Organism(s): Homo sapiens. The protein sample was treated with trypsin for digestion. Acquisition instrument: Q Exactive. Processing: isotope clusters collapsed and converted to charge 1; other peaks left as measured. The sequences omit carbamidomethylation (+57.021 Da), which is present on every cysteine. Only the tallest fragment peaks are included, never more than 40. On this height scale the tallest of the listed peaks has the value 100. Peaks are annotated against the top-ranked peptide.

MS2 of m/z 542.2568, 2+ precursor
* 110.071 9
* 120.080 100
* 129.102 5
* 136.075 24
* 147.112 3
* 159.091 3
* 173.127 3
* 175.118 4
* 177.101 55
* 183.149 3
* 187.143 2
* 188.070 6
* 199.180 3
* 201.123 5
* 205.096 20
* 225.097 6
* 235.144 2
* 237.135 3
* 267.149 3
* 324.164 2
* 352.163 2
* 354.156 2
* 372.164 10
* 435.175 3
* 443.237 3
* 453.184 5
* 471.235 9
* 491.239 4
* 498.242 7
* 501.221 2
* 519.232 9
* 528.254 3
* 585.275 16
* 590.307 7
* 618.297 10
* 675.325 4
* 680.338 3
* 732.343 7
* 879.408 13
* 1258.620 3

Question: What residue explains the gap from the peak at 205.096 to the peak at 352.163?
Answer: The spacing comes out at 147.067. That corresponds to phenylalanine (F), residue mass 147.068.

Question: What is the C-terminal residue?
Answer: W = tryptophan.

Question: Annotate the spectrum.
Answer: 498.242 y4, 585.275 y5 +S, 732.343 y6 +F, 205.096 b2 +GF, 352.163 b3 +F, 879.408 b8, 177.101 a2, 324.164 a3, 225.097 internal SH, 237.135 internal HV, 354.156 internal FSH-H2O, 372.164 internal FSH, 471.235 internal FSHV, 519.232 internal FFSH, 110.071 imm. H, 120.080 imm. F, 159.091 imm. W

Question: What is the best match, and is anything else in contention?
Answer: GFFFSHVGW
Reliability: firm

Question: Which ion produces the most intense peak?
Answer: Peak m/z 120.080 -> imm. F: the immonium ion of phenylalanine.

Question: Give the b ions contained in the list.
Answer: b2, b3 and b8.